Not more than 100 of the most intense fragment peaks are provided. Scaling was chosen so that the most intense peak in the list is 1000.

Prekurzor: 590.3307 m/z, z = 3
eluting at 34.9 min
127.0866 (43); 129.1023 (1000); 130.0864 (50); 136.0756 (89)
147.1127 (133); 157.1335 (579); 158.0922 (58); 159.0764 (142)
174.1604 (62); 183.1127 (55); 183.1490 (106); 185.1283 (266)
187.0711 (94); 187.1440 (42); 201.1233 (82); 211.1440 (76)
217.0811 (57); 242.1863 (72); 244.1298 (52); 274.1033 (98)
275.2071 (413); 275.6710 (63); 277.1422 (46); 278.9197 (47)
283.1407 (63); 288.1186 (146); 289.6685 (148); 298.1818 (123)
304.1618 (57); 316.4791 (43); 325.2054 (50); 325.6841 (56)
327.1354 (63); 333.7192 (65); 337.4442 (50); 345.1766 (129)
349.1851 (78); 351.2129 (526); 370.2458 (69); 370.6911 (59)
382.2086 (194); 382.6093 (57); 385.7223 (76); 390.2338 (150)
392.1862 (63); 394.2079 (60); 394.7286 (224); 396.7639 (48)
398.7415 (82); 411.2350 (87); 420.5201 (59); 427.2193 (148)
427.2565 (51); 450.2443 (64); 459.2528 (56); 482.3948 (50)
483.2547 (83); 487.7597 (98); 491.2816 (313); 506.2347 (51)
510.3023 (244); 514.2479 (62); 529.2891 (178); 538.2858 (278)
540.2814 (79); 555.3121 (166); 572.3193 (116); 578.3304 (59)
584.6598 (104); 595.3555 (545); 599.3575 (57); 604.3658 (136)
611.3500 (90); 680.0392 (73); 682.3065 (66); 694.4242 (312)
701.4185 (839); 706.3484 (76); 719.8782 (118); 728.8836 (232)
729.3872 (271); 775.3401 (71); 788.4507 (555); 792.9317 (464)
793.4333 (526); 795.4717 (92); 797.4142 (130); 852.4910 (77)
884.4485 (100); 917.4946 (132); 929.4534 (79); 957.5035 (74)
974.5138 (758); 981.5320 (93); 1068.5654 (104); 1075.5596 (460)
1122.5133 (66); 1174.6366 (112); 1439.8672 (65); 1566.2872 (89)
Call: ALKGPQVTGESPITDKK
ID confidence: 99%
Mods: none
Error: -1.6 ppm
Bonds covered: 14 of 16
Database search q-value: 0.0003
Precursor neutral mass: 1767.970 Da
Ion assignments:
- 129.1023: y1-18
- 130.0864: y1-17
- 147.1127: y1
- 157.1335: a2
- 159.0764: int. TG
- 183.1127: int. VT-18
- 183.1490: int. PI-28
- 185.1283: b2
- 187.0711: int. GE
- 201.1233: int. VT
- 211.1440: int. PI
- 217.0811: int. ES
- 242.1863: int. LK
- 244.1298: int. DK
- 274.1033: int. GES
- 275.2071: y2
- 283.1407: int. GPQ
- 288.1186: int. TGE
- 289.6685: b6-17^2
- 298.1818: b6^2
- 345.1766: int. TDK
- 351.2129: y6^2
- 370.2458: b4
- 382.2086: int. GPQV
- 385.7223: y7-18^2
- 390.2338: y3
- 394.7286: y7^2
- 411.2350: int. KGPQ
- 427.2193: int. ESPI
- 450.2443: y8-18^2
- 459.2528: y8^2
- 483.2547: int. PQVTG
- 487.7597: y9^2
- 491.2816: y4
- 538.2858: y10^2
- 555.3121: int. PITDK
- 578.3304: b6-17
- 584.6598: prec-17^3
- 595.3555: b6
- 604.3658: y5
- 694.4242: b7
- 701.4185: y6
- 719.8782: y14-18^2
- 728.8836: y14^2
- 729.3872: y14^2 iso1
- 788.4507: y7
- 792.9317: y15^2
- 793.4333: y15^2 iso1
- 795.4717: b8
- 852.4910: b9
- 917.4946: y8
- 974.5138: y9
- 981.5320: b10
- 1068.5654: b11
- 1075.5596: y10
- 1174.6366: y11

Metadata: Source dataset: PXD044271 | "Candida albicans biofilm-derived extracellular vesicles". The sample was prepared from Candida albicans. Recorded for this sample: strain: SC5314; material: biofilm-derived extracellular vesicles; medium: RPMI 1640 with HEPES; time: 48 h biofilm growth. enzyme=trypsin. The measurements were made on Q Exactive HF.